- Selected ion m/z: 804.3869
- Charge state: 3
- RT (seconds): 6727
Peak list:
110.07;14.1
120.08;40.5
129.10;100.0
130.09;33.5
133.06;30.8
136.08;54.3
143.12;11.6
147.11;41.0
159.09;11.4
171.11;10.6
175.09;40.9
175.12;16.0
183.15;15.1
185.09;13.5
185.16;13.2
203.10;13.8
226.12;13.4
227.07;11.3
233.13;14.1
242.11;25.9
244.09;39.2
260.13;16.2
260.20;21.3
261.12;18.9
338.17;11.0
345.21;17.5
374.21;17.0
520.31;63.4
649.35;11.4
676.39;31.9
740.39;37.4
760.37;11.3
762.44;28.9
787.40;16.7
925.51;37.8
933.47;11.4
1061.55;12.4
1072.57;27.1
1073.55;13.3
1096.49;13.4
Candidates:
* DQW[Oxidation]TKYEEDKFYLEPYLK, probability 70%
Identified fragments: F immonium (120.08), y1-H2O (129.10), y1-NH3 (130.09), Y immonium (136.08), y1 (147.11), W immonium (159.09), b2-NH3 (227.07), internal-PY-CO (233.13), b2 (244.09), y2 (260.20), internal-PY (261.12), internal-PYL (374.21), y4 (520.31), y5 (649.35), y6 (762.44), y7 (925.51), y8 (1072.57)

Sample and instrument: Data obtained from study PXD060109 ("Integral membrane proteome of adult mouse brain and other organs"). The sample material stems from Mus musculus. Recorded for this sample: genotype: wild type; material: heart; extract: integral membrane fraction (carbonate-extracted); time: adult. Proteins were proteolysed with trypsin.